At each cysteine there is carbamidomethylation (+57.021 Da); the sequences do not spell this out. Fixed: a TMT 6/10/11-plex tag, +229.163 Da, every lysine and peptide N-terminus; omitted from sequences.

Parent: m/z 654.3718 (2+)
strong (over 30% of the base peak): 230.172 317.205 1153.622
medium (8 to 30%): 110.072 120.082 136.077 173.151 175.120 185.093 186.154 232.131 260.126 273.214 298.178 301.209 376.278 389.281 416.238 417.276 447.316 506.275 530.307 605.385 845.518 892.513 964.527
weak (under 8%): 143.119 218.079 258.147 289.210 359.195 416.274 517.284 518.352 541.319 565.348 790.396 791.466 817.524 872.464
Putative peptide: ADTWSAAK
Confidence in the match: 0.99
Molecular formula: C53[13C]8H96N12[15N]2O17 | Monoisotopic mass: 1306.7287 Da | Precursor error: +0.3 ppm | Bonds covered: 7 of 7 | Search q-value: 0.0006 | Protein match: Chaperone protein HtpG (htpG, Q0K8D7) | Location: 444-451 | Taxon: Cupriavidus necator | Order not fixed by the main ion series: none
Labelled peaks: 230.172 -> tag ion; 273.214 -> a1; 301.209 -> b1; 376.278 -> y1; 416.238 -> b2; 447.316 -> y2; 517.284 -> b3; 518.352 -> y3; 605.385 -> y4; 790.396 -> b5; 791.466 -> y5; 892.513 -> y6

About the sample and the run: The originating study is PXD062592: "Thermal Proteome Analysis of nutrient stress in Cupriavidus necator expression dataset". Organism: Cupriavidus necator H16. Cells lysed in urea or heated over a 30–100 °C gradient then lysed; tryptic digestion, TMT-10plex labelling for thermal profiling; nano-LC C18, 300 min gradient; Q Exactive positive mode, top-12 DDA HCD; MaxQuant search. Sample details: strain: H16; material: cells. Proteins were digested with trypsin. The mass spectrometer was Q Exactive. Where isotope peaks gave a fragment's charge, it was converted to its singly charged m/z.